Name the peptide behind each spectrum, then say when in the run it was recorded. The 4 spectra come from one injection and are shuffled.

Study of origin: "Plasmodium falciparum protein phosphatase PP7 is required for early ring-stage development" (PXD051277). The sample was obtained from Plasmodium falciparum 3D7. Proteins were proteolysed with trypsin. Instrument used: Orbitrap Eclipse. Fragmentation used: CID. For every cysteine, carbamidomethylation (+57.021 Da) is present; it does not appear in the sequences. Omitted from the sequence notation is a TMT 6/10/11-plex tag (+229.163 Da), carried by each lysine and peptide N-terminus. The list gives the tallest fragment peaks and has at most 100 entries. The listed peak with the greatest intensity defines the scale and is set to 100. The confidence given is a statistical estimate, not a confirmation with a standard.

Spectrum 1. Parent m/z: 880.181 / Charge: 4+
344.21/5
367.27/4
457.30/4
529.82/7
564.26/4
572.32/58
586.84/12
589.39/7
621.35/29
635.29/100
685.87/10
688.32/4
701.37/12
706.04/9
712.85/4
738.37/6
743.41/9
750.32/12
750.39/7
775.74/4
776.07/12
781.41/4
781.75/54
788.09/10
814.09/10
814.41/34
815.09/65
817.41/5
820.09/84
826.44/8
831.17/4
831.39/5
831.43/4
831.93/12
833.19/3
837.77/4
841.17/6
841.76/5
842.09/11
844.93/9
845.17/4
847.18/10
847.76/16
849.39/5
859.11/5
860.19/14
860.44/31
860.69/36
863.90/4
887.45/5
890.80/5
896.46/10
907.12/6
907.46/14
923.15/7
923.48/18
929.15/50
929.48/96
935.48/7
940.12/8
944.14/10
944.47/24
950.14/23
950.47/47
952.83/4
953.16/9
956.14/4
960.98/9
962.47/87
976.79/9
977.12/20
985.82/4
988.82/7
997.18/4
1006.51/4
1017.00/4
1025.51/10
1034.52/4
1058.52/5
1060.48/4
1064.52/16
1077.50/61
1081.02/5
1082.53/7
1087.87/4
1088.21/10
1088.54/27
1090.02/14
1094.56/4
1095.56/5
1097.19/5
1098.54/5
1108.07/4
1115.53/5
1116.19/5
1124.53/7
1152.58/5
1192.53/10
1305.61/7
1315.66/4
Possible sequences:
- NIDEKNS(ph)EEEEKLDDIVDACTQR: 0.99
Peaks accounted for:
b1: 344.21
b2: 457.30
b5 2+: 529.82
y4: 564.26
b3: 572.32
b6 2+: 586.84
b7-H3PO4 2+: 621.35
y5: 635.29
b8-H3PO4 2+: 685.87
b4: 701.37
b12 3+: 738.37
y6: 750.32
b9-H3PO4 2+: 750.39
b14 3+: 814.41
y12 2+: 831.93
y7: 849.39
b10 2+: 863.90
y13-H2O 2+: 887.45
y13 2+: 896.46
y8-H2O: 944.47
y14 2+: 960.98
y8: 962.47
y15-NH3 2+: 1017.00
y15 2+: 1025.51
y9-NH3: 1060.48
y9: 1077.50
y16-H2O 2+: 1081.02
y16 2+: 1090.02
b12-NH3 2+: 1098.54
y17-H3PO4 2+: 1124.53
y10: 1192.53
y11: 1305.61
tR = 109.2 min

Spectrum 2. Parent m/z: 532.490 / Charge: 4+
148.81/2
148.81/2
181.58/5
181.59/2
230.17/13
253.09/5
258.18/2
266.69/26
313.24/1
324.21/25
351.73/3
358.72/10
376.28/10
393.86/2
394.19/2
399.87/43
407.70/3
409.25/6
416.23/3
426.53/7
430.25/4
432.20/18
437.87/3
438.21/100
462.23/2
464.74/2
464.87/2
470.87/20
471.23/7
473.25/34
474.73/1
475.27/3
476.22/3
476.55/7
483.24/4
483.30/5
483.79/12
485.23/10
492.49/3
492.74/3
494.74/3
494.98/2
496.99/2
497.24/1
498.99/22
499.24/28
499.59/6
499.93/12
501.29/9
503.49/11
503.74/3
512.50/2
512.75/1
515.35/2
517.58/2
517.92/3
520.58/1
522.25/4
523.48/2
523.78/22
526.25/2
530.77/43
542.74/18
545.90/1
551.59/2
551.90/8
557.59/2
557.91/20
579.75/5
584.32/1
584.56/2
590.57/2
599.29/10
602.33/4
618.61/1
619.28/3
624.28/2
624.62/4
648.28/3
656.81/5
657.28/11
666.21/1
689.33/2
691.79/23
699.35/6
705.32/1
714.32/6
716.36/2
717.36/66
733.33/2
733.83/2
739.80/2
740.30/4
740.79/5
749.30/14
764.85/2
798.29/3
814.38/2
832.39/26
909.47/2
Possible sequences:
- EAATDDHDNDS(ph)DRK: 0.99
Peaks accounted for:
intact tag: 230.17
internal DH: 253.09
y2-NH3 2+: 258.18
y2 2+: 266.69
y3 2+: 324.21
y4-H3PO4 2+: 358.72
y1: 376.28
y4 2+: 407.70
y5-H3PO4 2+: 416.23
b2: 430.25
y9 3+: 470.87
y6-H3PO4 2+: 473.25
b7-H2O 2+: 476.22
b7 2+: 485.23
b3: 501.29
y2-NH3: 515.35
y7-H3PO4 2+: 530.77
b8 2+: 542.74
y7 2+: 579.75
b4-H2O: 584.32
b13 3+: 584.56
y8-H3PO4 2+: 599.29
b4: 602.33
y9-H3PO4 2+: 656.81
b10 2+: 657.28
b11-H3PO4 2+: 691.79
b5-H2O: 699.35
y10-H3PO4 2+: 714.32
b5: 717.36
b12-H3PO4 2+: 749.30
y11-H3PO4 2+: 764.85
b12 2+: 798.29
b6-H2O: 814.38
b6: 832.39
tR = 23.1 min

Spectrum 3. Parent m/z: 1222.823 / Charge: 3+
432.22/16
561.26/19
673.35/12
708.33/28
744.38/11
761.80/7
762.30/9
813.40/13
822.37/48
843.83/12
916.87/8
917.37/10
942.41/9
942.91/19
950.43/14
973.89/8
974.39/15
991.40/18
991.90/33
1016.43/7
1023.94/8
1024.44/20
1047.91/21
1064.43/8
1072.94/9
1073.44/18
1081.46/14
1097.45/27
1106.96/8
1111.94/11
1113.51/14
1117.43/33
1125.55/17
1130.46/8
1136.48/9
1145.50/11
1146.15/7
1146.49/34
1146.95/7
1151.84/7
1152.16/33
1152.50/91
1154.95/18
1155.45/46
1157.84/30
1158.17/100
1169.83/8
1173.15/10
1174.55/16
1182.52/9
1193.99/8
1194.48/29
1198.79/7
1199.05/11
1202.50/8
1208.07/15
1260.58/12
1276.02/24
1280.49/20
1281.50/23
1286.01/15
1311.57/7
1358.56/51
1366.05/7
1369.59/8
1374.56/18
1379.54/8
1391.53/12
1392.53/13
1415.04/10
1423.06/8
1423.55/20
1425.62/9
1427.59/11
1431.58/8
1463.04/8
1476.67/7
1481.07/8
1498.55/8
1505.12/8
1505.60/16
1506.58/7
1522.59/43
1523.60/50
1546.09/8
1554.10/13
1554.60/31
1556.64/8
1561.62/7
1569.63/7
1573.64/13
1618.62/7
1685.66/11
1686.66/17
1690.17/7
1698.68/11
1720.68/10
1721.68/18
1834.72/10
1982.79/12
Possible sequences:
- SQNNAS(ph)GENFSQM(ox)NFYNQYS(ph)GANFEQER: 0.95
Peaks accounted for:
y3: 432.22
y4: 561.26
b4: 673.35
y5: 708.33
b5: 744.38
y12 2+: 761.80
y12 2+ iso1: 762.30
b6-H3PO4: 813.40
y6: 822.37
y14 2+: 916.87
y14 2+ iso1: 917.37
y8: 950.43
y15 2+: 973.89
y15 2+ iso1: 974.39
b8: 1097.45
b9-H3PO4: 1113.51
y9: 1117.43
y18 2+: 1154.95
y18 2+ iso1: 1155.45
y10-H3PO4: 1182.52
b10-H3PO4: 1260.58
y10: 1280.49
y10 iso1: 1281.50
b10: 1358.56
y11-NH3: 1391.53
y11-NH3 iso1: 1392.53
b11-H2O: 1427.59
y25-H3PO4 2+: 1505.60
y12: 1522.59
y12 iso1: 1523.60
b12: 1573.64
y13: 1685.66
y13 iso1: 1686.66
b13: 1720.68
b13 iso1: 1721.68
b14: 1834.72
tR = 107.4 min

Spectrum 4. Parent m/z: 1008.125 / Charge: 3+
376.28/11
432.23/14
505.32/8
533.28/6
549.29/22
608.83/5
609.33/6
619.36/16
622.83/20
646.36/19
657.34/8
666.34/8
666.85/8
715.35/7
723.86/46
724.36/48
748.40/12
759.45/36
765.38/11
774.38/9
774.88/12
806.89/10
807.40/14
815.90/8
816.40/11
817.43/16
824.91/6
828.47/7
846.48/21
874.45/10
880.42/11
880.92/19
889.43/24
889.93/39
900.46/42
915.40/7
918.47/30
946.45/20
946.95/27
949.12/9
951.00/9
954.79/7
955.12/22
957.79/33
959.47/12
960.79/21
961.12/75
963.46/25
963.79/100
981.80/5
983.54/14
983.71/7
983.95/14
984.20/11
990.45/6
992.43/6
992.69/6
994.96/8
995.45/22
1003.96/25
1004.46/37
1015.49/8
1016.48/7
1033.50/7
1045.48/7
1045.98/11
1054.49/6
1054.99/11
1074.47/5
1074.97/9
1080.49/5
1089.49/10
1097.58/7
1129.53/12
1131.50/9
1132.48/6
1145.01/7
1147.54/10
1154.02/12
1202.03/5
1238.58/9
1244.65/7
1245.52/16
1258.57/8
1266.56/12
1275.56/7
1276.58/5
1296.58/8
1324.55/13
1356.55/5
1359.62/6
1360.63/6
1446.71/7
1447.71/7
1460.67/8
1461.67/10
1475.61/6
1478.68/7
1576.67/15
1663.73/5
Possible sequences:
- SDTIISHNFSDTTENDTS(ph)ENEK: 0.99
Peaks accounted for:
y1: 376.28
b2: 432.23
y2: 505.32
b3: 533.28
b8 2+: 549.29
y3: 619.36
b9 2+: 622.83
b4: 646.36
b10-H2O 2+: 657.34
b10 2+: 666.34
b10 2+ iso1: 666.85
b11-NH3 2+: 715.35
b11 2+: 723.86
b11 2+ iso1: 724.36
y4: 748.40
b5: 759.45
b12-H2O 2+: 765.38
b12 2+: 774.38
b12 2+ iso1: 774.88
b13-H2O 2+: 815.90
b13-H2O 2+ iso1: 816.40
y5-H3PO4: 817.43
b13 2+: 824.91
b6-H2O: 828.47
b6: 846.48
b14-H2O 2+: 880.42
b14-H2O 2+ iso1: 880.92
b14 2+: 889.43
b14 2+ iso1: 889.93
y5: 915.40
y6-H3PO4: 918.47
b15 2+: 946.45
b15 2+ iso1: 946.95
b7: 983.54
b16-H2O 2+: 994.96
b16-NH3 2+: 995.45
b16 2+: 1003.96
b16 2+ iso1: 1004.46
y7-H3PO4: 1033.50
b17-H2O 2+: 1045.48
b17-NH3 2+: 1045.98
b17 2+: 1054.49
b17 2+ iso1: 1054.99
b8: 1097.58
y8-H3PO4: 1147.54
b9: 1244.65
y8: 1245.52
y9-H3PO4: 1276.58
y9-H2O: 1356.55
b11: 1446.71
b11 iso1: 1447.71
y10: 1475.61
y11-H3PO4: 1478.68
y11: 1576.67
tR = 71.3 min